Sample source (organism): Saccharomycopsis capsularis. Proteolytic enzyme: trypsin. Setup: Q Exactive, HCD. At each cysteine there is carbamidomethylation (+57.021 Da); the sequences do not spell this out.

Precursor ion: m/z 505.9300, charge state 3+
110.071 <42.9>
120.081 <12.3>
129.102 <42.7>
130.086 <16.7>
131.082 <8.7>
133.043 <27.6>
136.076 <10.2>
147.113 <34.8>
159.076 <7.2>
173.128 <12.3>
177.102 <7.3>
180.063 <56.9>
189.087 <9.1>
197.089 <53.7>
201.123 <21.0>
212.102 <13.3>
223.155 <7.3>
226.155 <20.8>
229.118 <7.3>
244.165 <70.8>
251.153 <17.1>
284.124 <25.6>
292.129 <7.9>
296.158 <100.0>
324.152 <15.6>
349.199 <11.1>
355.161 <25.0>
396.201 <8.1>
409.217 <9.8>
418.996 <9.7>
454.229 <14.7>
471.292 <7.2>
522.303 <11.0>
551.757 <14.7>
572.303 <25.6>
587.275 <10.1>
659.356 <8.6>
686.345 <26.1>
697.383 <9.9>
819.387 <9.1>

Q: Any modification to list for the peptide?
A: No, none.

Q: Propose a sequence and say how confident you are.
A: ASIHLHCPEGAVPK
Conf.: 0.99

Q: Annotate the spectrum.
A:
mz,ion
110.071,H immonium
129.102,y1-H2O
130.086,y1-NH3
131.082,a2
133.043,C(cam) immonium
147.113,y1
159.076,b2
226.155,y2-H2O
244.165,y2
284.124,internal-PEG
349.199,y7++
355.161,internal-PEGA
409.217,b4
454.229,internal-PEGAV
471.292,y5
522.303,b5
551.757,b10++
587.275,b11++
659.356,b6
697.383,y7
819.387,b7

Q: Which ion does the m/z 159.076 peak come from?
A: It is b2 at m/z 159.076: the first 2 residues (AS), charge 1+.